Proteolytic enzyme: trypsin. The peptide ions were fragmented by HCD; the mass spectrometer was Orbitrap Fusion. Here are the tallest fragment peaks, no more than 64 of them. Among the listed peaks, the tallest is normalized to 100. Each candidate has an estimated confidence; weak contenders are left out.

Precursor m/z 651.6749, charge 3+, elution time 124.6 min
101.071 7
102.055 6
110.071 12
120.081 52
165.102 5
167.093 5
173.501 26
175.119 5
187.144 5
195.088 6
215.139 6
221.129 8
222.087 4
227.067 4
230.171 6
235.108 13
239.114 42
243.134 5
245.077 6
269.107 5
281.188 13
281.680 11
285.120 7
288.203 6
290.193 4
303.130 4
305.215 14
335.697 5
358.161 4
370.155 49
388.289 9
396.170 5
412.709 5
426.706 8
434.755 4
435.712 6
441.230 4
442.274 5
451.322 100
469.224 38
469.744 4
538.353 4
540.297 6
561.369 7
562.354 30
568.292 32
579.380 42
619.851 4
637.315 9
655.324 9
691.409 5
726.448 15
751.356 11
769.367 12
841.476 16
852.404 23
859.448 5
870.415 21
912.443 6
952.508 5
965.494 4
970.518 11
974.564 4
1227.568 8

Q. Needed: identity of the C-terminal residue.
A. Lysine (K).

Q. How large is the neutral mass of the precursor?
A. Subtract 1.00728 from the m/z and multiply the result by 3: 1952.003 Da.

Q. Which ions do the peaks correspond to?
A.
Imm-Q: 101.071
Imm-E: 102.055
Imm-H: 110.071
Imm-F: 120.081
internal TL-CO: 187.144
internal TL: 215.139
internal ED-H2O: 227.067
b2: 239.114
internal LE: 243.134
internal ED: 245.077
internal HM: 269.107
y2-NH3 2+: 281.680
internal SNT-H2O: 285.120
y2 2+: 290.193
internal SNT: 303.130
cleaved tag: 305.215
internal LED: 358.161
b3: 370.155
b8-H2O 2+: 426.706
b8 2+: 435.712
a4: 441.230
y1: 451.322
b4: 469.224
a5: 540.297
y2-H2O: 561.369
y2-NH3: 562.354
b5: 568.292
y2: 579.380
b6-H2O: 637.315
b6: 655.324
y3: 726.448
b7-H2O: 751.356
b7: 769.367
y4: 841.476
b8-H2O: 852.404
b8: 870.415
y5-H2O: 952.508
b9-H2O: 965.494
y5: 970.518
b11: 1227.568

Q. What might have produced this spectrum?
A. THMVVSNTLEDFQK[TMTpro]
Confidence: almost certain
Close rivals: none in contention